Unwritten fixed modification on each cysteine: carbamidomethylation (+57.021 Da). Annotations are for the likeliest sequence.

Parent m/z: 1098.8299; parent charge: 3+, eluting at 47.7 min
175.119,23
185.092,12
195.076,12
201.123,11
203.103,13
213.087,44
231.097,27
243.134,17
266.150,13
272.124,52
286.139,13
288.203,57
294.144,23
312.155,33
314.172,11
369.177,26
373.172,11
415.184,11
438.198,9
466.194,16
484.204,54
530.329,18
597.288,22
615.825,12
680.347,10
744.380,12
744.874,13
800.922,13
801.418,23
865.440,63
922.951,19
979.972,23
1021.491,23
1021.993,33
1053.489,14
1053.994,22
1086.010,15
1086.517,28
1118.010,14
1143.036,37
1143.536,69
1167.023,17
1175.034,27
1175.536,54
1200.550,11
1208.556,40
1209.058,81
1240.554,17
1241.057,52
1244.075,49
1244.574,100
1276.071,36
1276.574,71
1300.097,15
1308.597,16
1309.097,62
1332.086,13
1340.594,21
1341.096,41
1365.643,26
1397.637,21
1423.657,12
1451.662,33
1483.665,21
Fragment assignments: {"y1": 175.12, "a2": 203.10, "b2-H2O": 213.09, "b2": 231.10, "internal VGD": 272.12, "internal GDL": 286.14, "y2": 288.20, "b3-H2O": 312.16, "internal LEA": 314.17, "b4-H2O": 369.18, "internal TVGD": 373.17, "internal GDLE": 415.18, "b5-H2O": 484.20, "y4": 530.33, "b6-H2O": 597.29, "y10(2+)": 615.83, "y11(2+)": 680.35, "y12(2+)": 744.38, "y13(2+)": 800.92, "y13(2+) iso1": 801.42, "y14(2+)": 865.44, "y15(2+)": 922.95, "y16(2+)": 979.97, "y17-CH4SO(2+)": 1021.49, "y17-CH4SO(2+) iso1": 1021.99, "y17(2+)": 1053.49, "y17(2+) iso1": 1053.99, "y18-CH4SO(2+)": 1086.01, "y18-CH4SO(2+) iso1": 1086.52, "y18(2+)": 1118.01, "y19-CH4SO(2+)": 1143.04, "y19-CH4SO(2+) iso1": 1143.54, "y19(2+)": 1175.03, "y19(2+) iso1": 1175.54, "y20-CH4SO(2+)": 1208.56, "y20-CH4SO(2+) iso1": 1209.06, "y20(2+)": 1240.55, "y21-CH4SO(2+)": 1244.08, "y21-CH4SO(2+) iso1": 1244.57, "y21(2+)": 1276.07, "y21(2+) iso1": 1276.57, "y22-CH4SO(2+)": 1308.60, "y22-NH3(2+)": 1332.09, "y22(2+)": 1340.59, "y22(2+) iso1": 1341.10}
Best match: ETVGDLEAMNEM(ox)NDELQENARETELELR (almost certain)
Mods: oxidation on M12
Precursor mass error: +0.5 ppm
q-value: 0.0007
Protein: Dynactin subunit 1 (DCTN1, Q14203)
Protein positions: 459-486
Organism: Homo sapiens
Measured neutral mass: 3293.468 Da

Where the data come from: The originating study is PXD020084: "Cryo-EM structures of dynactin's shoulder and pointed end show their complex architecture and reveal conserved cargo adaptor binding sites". Species sampled: Homo sapiens. enzyme=trypsin. Which instrument? Orbitrap Fusion Lumos.